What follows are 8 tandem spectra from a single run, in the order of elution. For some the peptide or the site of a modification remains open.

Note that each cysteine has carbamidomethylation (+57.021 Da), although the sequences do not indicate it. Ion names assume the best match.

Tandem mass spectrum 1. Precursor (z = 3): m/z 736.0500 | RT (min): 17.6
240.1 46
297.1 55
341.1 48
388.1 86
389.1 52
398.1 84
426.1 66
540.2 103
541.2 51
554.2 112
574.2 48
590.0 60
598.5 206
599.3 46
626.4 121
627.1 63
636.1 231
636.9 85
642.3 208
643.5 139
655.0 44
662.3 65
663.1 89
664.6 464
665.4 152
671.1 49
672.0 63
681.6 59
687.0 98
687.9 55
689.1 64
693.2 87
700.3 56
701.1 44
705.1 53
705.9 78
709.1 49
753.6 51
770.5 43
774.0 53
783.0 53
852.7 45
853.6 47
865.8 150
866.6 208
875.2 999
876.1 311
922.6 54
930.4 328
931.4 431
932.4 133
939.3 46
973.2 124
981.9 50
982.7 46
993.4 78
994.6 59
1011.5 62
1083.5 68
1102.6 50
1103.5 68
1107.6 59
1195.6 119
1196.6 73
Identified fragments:
* 642.3 = y_6
* 770.5 = y_7
* 1195.6 = y_11
* 598.5 = y_11^2+
* 875.2 = y_16^2+
* 939.3 = y_17^2+
* 693.2 = y_19^3+
* 626.4 = b_6
* 1011.5 = b_9
* 783.0 = b_14^2+
* 931.4 = b_17^2+
* 993.4 = b_9-H2O
* 973.2 = b_18-H2O^2+
* 994.6 = b_9-H2O M+1
* 1196.6 = y_11 M+1
Sequences that fit:
- EAEKPAQEKPAQEKPAETPK (98%)
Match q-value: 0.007 | Order not fixed by the main ion series: A2-E3, P5-A6, Q7-K9, P10-E13, P15-E17, T18-K20

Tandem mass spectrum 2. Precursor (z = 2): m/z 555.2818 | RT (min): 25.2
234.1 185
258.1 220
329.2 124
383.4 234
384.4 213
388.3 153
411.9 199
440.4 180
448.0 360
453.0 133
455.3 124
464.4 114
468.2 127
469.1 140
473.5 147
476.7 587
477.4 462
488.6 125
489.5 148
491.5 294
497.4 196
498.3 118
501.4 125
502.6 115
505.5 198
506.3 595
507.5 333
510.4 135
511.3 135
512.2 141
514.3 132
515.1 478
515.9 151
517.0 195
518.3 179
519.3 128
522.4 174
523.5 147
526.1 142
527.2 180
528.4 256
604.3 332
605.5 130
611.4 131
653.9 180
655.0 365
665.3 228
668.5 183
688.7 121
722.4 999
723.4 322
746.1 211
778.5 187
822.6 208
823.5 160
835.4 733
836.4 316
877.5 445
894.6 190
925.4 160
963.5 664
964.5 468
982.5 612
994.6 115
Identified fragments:
* 388.3 = y_3
* 604.3 = y_5
* 506.3 = b_4
* 722.4 = b_6
* 835.4 = b_7
* 963.5 = b_8
* 605.5 = y_5 M+1
* 723.4 = b_6 M+1
* 836.4 = b_7 M+1
* 964.5 = b_8 M+1
Sequences that fit:
- ARYDSEIQK (60%)
- something else (40%)

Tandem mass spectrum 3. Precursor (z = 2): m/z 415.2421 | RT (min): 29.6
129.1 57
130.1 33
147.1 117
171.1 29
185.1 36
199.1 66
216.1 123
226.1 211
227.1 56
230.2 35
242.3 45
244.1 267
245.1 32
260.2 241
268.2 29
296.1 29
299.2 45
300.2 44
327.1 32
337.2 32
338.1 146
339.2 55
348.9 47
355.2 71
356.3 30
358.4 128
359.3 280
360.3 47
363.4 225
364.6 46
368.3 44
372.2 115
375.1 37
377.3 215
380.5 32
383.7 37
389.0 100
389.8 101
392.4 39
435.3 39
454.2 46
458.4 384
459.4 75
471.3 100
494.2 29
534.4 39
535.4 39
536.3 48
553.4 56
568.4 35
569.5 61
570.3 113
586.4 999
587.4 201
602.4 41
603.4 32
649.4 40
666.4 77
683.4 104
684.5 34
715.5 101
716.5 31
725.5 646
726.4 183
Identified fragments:
* 147.1 = y_1
* 260.2 = y_2
* 359.3 = y_3
* 458.4 = y_4
* 586.4 = y_5
* 715.5 = y_6
* 358.4 = y_6^2+
* 244.1 = b_2
* 372.2 = b_3
* 471.3 = b_4
* 570.3 = b_5
* 683.4 = b_6
* 129.1 = y_1-H2O
* 242.3 = y_2-H2O
* 568.4 = y_5-H2O
* 226.1 = b_2-H2O
* 355.2 = b_3-NH3
* 454.2 = b_4-NH3
* 553.4 = b_5-NH3
* 666.4 = b_6-NH3
* 216.1 = a_2
* 360.3 = y_3 M+1
* 459.4 = y_4 M+1
* 587.4 = y_5 M+1
* 684.5 = b_6 M+1
* 716.5 = y_6 M+1
Sequences that fit:
- NEQVVLK (95%)
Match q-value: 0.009 | Order not fixed by the main ion series: none

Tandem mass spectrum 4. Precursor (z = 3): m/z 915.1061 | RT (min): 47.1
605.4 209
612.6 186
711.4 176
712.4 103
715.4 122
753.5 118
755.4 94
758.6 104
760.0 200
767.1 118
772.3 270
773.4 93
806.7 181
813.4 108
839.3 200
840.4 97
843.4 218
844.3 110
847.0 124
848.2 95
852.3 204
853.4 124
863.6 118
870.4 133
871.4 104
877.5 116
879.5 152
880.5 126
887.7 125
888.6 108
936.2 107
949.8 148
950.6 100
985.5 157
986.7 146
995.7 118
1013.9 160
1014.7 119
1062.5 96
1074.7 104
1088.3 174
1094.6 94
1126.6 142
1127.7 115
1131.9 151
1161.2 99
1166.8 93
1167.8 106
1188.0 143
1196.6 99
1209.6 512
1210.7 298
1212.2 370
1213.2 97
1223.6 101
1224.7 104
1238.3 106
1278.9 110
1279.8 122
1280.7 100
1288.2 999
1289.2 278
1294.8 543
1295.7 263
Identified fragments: nothing assigned
Sequences that fit: no peptide assigned

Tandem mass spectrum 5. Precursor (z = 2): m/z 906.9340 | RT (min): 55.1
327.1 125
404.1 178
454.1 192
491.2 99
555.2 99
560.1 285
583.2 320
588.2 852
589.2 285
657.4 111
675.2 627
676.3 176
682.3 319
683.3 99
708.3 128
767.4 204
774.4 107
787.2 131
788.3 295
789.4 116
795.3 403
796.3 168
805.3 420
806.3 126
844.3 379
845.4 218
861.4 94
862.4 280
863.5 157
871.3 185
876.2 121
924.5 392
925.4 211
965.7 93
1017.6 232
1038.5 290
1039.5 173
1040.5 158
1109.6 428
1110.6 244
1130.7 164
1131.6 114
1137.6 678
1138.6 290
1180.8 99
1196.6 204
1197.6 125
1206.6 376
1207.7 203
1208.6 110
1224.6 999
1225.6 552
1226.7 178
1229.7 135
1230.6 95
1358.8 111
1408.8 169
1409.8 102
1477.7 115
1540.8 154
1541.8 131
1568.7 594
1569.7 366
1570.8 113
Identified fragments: nothing assigned
Sequences that fit: no reliable match

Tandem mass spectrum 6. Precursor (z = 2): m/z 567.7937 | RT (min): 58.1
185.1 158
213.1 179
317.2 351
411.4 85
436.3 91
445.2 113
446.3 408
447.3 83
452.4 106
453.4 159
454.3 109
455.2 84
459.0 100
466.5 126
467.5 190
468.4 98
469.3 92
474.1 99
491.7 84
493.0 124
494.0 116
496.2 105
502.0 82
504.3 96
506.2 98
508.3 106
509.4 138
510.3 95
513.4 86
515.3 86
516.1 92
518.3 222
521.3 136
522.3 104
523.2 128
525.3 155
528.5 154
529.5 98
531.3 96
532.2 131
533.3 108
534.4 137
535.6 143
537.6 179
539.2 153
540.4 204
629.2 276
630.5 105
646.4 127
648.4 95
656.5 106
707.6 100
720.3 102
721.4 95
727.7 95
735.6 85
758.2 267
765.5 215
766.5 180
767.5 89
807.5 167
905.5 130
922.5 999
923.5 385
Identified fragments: nothing assigned
Sequences that fit: no confident match

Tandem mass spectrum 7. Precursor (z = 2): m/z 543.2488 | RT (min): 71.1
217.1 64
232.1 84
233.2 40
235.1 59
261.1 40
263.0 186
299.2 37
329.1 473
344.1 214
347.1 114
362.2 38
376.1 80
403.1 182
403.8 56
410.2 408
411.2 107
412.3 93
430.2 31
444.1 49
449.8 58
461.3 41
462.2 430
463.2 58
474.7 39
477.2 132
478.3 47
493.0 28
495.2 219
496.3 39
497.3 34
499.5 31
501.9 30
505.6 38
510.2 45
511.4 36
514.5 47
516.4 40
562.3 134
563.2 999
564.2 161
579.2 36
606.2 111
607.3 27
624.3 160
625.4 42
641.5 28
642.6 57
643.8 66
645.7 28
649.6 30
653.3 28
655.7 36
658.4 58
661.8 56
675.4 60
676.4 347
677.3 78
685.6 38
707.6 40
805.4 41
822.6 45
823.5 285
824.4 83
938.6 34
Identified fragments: nothing assigned
Sequences that fit: no confident match

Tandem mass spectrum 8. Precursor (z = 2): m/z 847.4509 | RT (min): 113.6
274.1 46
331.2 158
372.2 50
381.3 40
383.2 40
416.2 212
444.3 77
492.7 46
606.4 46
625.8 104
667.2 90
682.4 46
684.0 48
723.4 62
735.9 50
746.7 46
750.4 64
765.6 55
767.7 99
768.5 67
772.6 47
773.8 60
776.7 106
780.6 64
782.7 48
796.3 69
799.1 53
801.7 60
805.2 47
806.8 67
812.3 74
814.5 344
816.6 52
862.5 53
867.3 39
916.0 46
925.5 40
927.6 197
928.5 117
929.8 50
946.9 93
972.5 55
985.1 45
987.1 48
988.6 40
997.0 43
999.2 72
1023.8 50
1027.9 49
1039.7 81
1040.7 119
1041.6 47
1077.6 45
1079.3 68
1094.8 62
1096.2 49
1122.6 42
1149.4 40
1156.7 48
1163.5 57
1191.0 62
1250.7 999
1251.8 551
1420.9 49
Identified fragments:
* 814.5 = y_6
* 927.6 = y_7
* 1040.7 = y_8
* 1250.7 = y_10
* 625.8 = y_10^2+
* 1420.9 = y_12
* 274.1 = b_2
* 331.2 = b_3
* 444.3 = b_4
* 372.2 = y_3-NH3
* 862.5 = b_8-H2O
* 416.2 = a_4
* 928.5 = y_7 M+1
* 1041.6 = y_8 M+1
* 1251.8 = y_10 M+1
Sequences that fit:
- SWGIPLIIFYDQNK (98%)
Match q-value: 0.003 | Order not fixed by the main ion series: S1-W2, P5-L6, F9-K14

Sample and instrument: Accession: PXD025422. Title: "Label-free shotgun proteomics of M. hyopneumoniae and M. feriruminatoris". The study covers Mesomycoplasma hyopneumoniae 232 and Mycoplasma feriruminatoris. The sample: strain: 232; material: cells; medium: Hayflick medium without glucose with 0.5% sodium pyruvate; time: 48 h growth. The sample was digested using trypsin. Run on LTQ Orbitrap Velos, fragmented with CID. Low-resolution MS/MS; allow 0.5 m/z on fragment masses.